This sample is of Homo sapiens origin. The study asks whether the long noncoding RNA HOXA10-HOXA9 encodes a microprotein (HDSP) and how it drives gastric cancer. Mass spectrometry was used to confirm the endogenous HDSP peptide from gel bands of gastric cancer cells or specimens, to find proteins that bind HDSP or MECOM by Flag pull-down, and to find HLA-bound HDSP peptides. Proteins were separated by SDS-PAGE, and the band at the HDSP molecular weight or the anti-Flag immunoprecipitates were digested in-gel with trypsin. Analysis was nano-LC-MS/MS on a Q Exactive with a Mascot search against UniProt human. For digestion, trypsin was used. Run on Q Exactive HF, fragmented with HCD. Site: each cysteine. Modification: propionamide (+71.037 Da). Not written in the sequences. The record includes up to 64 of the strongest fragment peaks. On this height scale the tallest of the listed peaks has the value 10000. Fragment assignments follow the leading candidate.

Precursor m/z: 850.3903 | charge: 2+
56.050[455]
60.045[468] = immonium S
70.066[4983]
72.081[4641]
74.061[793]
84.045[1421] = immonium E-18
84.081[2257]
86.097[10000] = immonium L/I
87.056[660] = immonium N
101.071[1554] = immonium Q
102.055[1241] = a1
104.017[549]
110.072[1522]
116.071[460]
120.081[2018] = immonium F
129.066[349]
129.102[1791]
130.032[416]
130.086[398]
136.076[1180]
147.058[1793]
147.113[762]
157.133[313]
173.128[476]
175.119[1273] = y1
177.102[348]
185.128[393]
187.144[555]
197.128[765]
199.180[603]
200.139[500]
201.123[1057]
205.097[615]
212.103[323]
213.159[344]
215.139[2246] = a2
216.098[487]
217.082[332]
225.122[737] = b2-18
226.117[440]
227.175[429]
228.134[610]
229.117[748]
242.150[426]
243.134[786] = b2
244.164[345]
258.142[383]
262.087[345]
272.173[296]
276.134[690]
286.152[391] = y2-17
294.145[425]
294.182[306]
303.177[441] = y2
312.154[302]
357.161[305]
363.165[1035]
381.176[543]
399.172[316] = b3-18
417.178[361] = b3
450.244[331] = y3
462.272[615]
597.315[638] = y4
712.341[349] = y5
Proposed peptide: ELCSLNQEDFFQR
Match confidence: 0.99
Mods: only the fixed ones
Calculated monoisotopic mass: 1698.7672 Da
Intensity explained: 40%
Bonds covered: 7 of 12